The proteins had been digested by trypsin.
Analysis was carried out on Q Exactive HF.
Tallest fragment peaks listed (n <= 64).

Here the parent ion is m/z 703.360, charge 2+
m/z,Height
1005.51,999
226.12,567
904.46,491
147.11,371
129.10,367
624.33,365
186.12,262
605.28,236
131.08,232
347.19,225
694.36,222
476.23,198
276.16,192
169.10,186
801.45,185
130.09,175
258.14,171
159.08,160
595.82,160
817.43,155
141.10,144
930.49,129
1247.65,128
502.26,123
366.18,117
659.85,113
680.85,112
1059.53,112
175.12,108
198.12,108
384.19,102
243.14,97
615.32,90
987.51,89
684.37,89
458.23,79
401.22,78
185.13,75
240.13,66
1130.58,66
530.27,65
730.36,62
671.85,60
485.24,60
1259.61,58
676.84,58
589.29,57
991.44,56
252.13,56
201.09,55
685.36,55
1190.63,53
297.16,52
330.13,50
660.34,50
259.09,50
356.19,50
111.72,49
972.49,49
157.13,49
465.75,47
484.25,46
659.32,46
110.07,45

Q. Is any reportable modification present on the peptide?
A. Yes, report carbamidomethylation on K4.

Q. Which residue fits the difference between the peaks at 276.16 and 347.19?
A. That is a gap of 71.03, so it matches alanine (A) (residue mass 71.04).

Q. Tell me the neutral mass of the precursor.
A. With 1.00728 as the proton mass, (m/z − 1.00728) × 2 = 1404.705 Da.

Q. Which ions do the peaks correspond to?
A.
- y_1 +K, 147.11
- y_2 +E, 276.16
- y_3 +A, 347.19
- y_4 +E, 476.23
- y_5 +E, 605.28
- y_7 +LV, 817.43
- y_8 +S, 904.46
- y_9 +T, 1005.51
- y_10 +K[Carbamidomethyl], 1190.63
- y_10++, 595.82
- y_11 +G, 1247.65
- y_11++, 624.33
- y_12++ +A, 659.85
- b_2 +SA, 159.08
- b_4 +GK[Carbamidomethyl], 401.22
- b_5 +T, 502.26
- b_6 +S, 589.29
- b_8 +LV, 801.45
- b_9 +E, 930.49
- b_9++, 465.75
- b_10 +E, 1059.53
- b_10++, 530.27
- b_11 +A, 1130.58
- b_12 +E, 1259.61
- y_1-H2O, 129.10
- y_1-NH3, 130.09
- y_2-H2O, 258.14
- y_4-H2O, 458.23
- y_9-H2O, 987.51
- y_11-H2O++, 615.32
- b_4-NH3, 384.19
- b_5-H2O, 484.25
- b_5-NH3, 485.24
- b_7-H2O, 684.37
- b_7-NH3, 685.36
- a_2, 131.08
- prec-H2O++, 694.36
- int. EA, 201.09
- int. GK[Carbamidomethyl], 243.14
- int. EE, 259.09
- int. EEA, 330.13

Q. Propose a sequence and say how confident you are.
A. SAGK[Carbamidomethyl]TSLVEEAEK [highly likely]

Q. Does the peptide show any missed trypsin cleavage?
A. None present.

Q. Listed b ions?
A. b2, b4, b5, b6, b8, b9, b10, b11 and b12.

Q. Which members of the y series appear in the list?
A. y1, y2, y3, y4, y5, y7, y8, y9, y10, y11 and y12.

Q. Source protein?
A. Laminin subunit alpha-3 (LAMA3, Q16787), residues 2132 to 2144.